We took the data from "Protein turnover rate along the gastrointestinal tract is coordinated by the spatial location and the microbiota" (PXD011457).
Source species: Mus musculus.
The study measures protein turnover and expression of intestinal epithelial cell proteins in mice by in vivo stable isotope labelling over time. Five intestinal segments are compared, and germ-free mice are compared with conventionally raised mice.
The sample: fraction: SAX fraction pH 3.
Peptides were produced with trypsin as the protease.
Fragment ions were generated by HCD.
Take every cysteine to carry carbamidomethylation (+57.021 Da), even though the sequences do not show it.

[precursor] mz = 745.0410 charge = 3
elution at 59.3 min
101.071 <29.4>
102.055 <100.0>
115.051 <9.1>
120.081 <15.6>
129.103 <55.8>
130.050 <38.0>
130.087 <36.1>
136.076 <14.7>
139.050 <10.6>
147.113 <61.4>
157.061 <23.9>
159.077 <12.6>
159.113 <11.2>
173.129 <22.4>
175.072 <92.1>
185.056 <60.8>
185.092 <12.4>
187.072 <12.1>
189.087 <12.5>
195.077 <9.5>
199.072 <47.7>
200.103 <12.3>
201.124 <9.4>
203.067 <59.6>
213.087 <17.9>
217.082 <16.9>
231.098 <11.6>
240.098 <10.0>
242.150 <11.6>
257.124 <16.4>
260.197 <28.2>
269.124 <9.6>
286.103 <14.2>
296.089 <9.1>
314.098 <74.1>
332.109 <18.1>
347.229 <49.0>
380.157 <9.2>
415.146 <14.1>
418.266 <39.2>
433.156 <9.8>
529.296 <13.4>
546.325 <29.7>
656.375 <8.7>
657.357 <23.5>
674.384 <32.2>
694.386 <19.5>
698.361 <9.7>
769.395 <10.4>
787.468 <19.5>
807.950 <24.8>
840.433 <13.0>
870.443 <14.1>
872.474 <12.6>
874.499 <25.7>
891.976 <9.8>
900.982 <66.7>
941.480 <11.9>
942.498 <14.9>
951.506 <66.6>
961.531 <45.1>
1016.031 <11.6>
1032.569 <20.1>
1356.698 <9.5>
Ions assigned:
147.113	y1
260.197	y2
347.229	y3
418.266	y4
546.325	y5
674.384	y6
787.468	y7
874.499	y8
961.531	y9
1032.569	y10
694.386	y13^2
807.950	y15^2
872.474	y16^2
900.982	y17^2
951.506	y18^2
1016.031	y19^2
203.067	b2
332.109	b3
433.156	b4
129.103	y1-18
130.087	y1-17
201.124	y4-17^2
529.296	y5-17
656.375	y6-18
657.357	y6-17
891.976	y17-18^2
942.498	y18-18^2
185.056	b2-18
314.098	b3-18
415.146	b4-18
175.072	a2
159.077	int. TG
187.072	int. GE
189.087	int. SE-28
199.072	int. SE-18
200.103	int. QA
213.087	int. ET-18
217.082	int. SE
231.098	int. ET
242.150	int. LQ
257.124	int. QQ
101.071	imm(Q)
102.055	imm(E)
Proposed peptides:
1) DSETGENIRQAASSLQQASLK (confident)
Modified residues: none; Molecular formula: C90H153N29O37; Calculated monoisotopic mass: 2232.0982 Da; Intensity explained: 82%; Cleavages seen: 16 of 20; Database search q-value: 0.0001; Protein's organism: Mus musculus; Measured neutral mass: 2232.101 Da